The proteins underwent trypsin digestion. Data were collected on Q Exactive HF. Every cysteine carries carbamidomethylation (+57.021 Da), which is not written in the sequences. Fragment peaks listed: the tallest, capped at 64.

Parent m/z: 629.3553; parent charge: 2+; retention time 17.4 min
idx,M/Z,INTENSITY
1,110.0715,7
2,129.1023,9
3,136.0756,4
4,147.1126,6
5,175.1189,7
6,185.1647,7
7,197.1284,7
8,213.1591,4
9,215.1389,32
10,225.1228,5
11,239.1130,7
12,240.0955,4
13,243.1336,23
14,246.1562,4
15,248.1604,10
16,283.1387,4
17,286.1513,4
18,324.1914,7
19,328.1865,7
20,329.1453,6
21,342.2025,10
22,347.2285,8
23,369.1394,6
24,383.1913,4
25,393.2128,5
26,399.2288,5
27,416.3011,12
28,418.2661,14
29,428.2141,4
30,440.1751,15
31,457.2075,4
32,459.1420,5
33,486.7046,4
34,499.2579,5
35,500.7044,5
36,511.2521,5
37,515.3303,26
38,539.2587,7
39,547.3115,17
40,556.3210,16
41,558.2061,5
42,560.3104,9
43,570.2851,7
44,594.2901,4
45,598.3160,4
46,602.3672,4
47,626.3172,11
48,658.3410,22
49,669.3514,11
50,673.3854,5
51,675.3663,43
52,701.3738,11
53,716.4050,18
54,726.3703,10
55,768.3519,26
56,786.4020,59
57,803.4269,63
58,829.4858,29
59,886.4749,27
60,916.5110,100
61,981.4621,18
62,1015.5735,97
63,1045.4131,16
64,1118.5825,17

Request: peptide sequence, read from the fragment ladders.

The neutral mass is 1256.696 Da for the 2+ precursor at m/z 629.3553.

With water plus a proton (19.018) as the starting point, the y ladder from the C-terminus reads:
y1 147.1126: +128.0948 = K
y2 248.1604: +101.0478 = T
y3 347.2285: +99.0681 = V
y4 418.2661: +71.0376 = A
y5 547.3115: +129.0454 = E
y6 675.3663: +128.0548 = Q
y7 803.4269: +128.0606 = Q
y8 916.5110: +113.0841 = L/I
y9 1015.5735: +99.0625 = V
From the last y ion to the whole peptide (MH+): 242.13 = a gap (could be E + L/I, or K + N, in either order)

b ladder (N-terminus first), start = proton (1.007):
b2 243.1336: +242.1263 = a gap (could be E + L/I, or K + N, in either order)
b3 342.2025: +99.0689 = V

From these steps alone: (242.1263 Da)VLQQEAVTK. L is written for L/I.

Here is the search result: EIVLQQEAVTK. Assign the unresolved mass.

242.1263: EI, 242.127 by calculation
The peptide's calculated mass is 1256.698 Da.

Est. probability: 0.99
Identified fragments: 129.1023 (y1-H2O); 147.1126 (y1); 185.1647 (int(IV-CO)); 213.1591 (int(IV)); 215.1389 (a2); 225.1228 (b2-H2O); 243.1336 (b2); 248.1604 (y2); 324.1914 (b3-H2O); 329.1453 (int(QEA)); 342.2025 (b3); 347.2285 (y3); 393.2128 (y7-H2O++); 418.2661 (y4); 428.2141 (int(QEAV)); 457.2075 (int(QQEA)); 547.3115 (y5); 556.3210 (y10-NH3++); 658.3410 (y6-NH3); 675.3663 (y6); 786.4020 (y7-NH3); 803.4269 (y7); 916.5110 (y8); 1015.5735 (y9)